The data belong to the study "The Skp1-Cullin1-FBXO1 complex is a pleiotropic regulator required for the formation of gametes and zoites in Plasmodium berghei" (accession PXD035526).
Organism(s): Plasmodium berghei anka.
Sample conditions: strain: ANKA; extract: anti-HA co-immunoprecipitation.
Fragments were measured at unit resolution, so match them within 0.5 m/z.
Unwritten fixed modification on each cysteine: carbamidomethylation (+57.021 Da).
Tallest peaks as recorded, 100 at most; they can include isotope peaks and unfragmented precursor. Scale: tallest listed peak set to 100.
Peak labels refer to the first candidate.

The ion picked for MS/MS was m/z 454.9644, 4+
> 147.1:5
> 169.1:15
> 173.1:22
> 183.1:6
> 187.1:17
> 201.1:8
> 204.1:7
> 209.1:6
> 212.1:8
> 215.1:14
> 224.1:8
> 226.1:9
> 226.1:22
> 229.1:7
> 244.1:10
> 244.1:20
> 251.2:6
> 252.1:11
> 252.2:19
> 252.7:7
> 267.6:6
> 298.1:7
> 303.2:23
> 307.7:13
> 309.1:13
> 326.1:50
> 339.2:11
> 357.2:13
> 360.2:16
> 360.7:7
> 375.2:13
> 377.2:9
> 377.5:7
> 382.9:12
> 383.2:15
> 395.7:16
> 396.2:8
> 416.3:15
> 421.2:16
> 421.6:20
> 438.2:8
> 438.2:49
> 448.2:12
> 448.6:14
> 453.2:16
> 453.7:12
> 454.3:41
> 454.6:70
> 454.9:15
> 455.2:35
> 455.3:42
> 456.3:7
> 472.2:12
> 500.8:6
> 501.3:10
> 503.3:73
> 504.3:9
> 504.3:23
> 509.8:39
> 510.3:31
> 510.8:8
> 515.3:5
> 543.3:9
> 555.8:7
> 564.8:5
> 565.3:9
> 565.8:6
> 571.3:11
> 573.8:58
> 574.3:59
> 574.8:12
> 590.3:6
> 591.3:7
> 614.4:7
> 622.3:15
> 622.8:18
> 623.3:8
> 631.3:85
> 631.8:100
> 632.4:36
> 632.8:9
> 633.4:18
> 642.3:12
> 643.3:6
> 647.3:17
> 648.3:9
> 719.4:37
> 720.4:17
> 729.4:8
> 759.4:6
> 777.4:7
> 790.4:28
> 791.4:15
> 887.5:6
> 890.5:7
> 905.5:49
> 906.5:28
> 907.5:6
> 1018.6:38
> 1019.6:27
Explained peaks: none made
Proposed peptides: no reliable match